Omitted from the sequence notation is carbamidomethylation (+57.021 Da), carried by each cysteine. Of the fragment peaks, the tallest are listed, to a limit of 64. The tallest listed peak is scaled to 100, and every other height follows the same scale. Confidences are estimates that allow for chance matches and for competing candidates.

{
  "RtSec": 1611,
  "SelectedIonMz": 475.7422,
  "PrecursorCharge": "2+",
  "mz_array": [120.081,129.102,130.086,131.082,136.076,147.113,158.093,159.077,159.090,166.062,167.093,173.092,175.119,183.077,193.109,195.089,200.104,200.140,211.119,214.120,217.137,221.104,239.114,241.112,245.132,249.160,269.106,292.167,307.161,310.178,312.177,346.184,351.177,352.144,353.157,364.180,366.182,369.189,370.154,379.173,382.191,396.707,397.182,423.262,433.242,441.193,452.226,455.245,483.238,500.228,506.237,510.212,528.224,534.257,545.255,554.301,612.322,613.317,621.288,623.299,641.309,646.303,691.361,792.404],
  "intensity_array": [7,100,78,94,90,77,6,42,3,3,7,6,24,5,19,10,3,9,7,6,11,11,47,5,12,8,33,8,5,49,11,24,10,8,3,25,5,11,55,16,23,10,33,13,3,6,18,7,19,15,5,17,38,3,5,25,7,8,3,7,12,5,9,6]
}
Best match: SATHMIYK
Match confidence: confident
Modifications: none
Mass error: +0.7 ppm
Explained intensity: 82%
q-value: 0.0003
Source protein: Dihydrolipoyl dehydrogenase (lpdA, Q73M80)
Protein positions: 445-452
Marked peaks: 129.102 is y1-H2O+, 130.086 is y1-NH3+, 131.082 is a2+, 136.076 is imm. Y, 147.113 is y1+, 159.077 is b2+, 173.092 is internal AT, 211.119 is internal TH-CO, 217.137 is internal MI-CO, 221.104 is internal TH-H2O, 239.114 is internal TH, 241.112 is internal HM-CO, 245.132 is internal MI, 269.106 is internal HM, 292.167 is y2-H2O+, 310.178 is y2+, 346.184 is y5++, 352.144 is internal THM-H2O, 369.189 is a4+, 370.154 is internal THM, 379.173 is b4-H2O+, 382.191 is internal HMI, 396.707 is y6++, 397.182 is b4+, 423.262 is y3+, 441.193 is internal ATHM, 483.238 is internal THMI, 500.228 is a5+, 510.212 is b5-H2O+, 528.224 is b5+, 545.255 is internal HMIY, 554.301 is y4+, 613.317 is a6+, 623.299 is b6-H2O+, 641.309 is b6+, 691.361 is y5+, 792.404 is y6+

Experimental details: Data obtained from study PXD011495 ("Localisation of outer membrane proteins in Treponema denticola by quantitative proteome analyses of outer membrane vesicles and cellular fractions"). This sample is of Treponema denticola ATCC 35405 origin. Experimental condition: strain: ATCC 35405. The protease here was trypsin. Spectra were acquired by HCD fragmentation; the instrument was Q Exactive.